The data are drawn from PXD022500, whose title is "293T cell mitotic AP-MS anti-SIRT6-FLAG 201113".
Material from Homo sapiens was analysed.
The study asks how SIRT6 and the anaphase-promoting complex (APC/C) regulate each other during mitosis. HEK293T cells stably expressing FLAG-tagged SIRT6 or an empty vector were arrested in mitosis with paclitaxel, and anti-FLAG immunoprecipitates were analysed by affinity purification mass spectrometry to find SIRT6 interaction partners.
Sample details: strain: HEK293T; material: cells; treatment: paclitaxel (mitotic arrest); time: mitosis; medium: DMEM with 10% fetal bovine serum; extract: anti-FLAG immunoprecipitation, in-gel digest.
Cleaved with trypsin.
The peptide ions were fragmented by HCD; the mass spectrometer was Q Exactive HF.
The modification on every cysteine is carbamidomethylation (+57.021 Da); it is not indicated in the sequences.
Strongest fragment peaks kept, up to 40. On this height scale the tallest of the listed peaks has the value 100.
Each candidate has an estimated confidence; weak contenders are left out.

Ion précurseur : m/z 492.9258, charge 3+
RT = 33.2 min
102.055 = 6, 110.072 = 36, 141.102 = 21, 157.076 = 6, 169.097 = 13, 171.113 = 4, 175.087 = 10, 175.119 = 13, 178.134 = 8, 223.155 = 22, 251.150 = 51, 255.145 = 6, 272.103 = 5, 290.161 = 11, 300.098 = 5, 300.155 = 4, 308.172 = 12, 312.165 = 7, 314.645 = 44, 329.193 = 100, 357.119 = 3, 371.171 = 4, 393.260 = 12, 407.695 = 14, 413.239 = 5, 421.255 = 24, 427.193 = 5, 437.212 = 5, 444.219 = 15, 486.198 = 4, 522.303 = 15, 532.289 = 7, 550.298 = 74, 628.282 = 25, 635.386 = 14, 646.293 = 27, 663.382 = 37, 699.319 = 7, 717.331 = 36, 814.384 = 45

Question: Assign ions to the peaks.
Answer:
mz,ion
175.12,y1 +R
329.19,y3 +GP
444.22,y4 +D
646.29,y5 +W[Oxidation]
717.33,y6 +A
814.38,y7 +P
407.70,y7^2
251.15,b2 +HL
308.17,b3 +G
421.26,b4 +L
550.30,b5 +E
663.38,b6 +I
255.15,y2-NH3
312.17,y3-NH3
427.19,y4-NH3
628.28,y5-H2O
314.65,y5-H2O^2
699.32,y6-H2O
290.16,b3-H2O
532.29,b5-H2O
223.16,a2
393.26,a4
522.30,a5
635.39,a6
141.10,internal PA-CO
169.10,internal PA
171.11,internal LG
300.16,internal GLE
371.17,internal PAW[Oxidation]
413.24,internal LGLE
486.20,internal PAW[Oxidation]D
102.06,imm(E)
110.07,imm(H)

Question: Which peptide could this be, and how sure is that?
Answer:
1) HLGLEIPAW[Oxidation]DGPR: 90%

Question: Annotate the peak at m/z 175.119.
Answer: m/z 175.119 is y1: the last residue (R), charge 1+.

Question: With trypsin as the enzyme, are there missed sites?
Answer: There are none.